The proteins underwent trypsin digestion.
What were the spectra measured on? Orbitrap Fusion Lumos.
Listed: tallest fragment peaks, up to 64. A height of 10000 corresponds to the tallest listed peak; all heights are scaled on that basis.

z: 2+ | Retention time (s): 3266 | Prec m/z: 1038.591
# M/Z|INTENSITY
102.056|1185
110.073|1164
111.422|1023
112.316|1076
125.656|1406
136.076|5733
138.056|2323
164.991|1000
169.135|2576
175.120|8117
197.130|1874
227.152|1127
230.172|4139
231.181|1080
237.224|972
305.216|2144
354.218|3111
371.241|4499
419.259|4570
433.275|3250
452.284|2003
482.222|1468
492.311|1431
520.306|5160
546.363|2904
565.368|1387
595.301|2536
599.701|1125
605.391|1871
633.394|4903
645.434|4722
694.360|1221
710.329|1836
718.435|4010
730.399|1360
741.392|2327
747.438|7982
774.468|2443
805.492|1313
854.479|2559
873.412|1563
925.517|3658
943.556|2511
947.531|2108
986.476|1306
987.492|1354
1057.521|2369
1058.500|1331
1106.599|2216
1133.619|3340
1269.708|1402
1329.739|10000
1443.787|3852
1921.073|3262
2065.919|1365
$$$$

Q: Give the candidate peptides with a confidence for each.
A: [TMTpro]-NTLNPVWQTFSIPVR (prob. 99%)

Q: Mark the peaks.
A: y11 (1329.74); y1 (175.12); b4 (747.44); b2 (520.31); b3 (633.39); b1 (419.26); y3 (371.24); y6 (718.44); y12 (1443.79); y9 (1133.62); y3-17 (354.22); internal-PV-28 (169.14); b6 (943.56); tag ion (305.22); y8 (947.53); internal-PV (197.13); a3 (605.39); a2 (492.31); b4-17 (730.40)

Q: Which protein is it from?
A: Copine-5 (Cpne5, Q8JZW4), residues 223 to 237.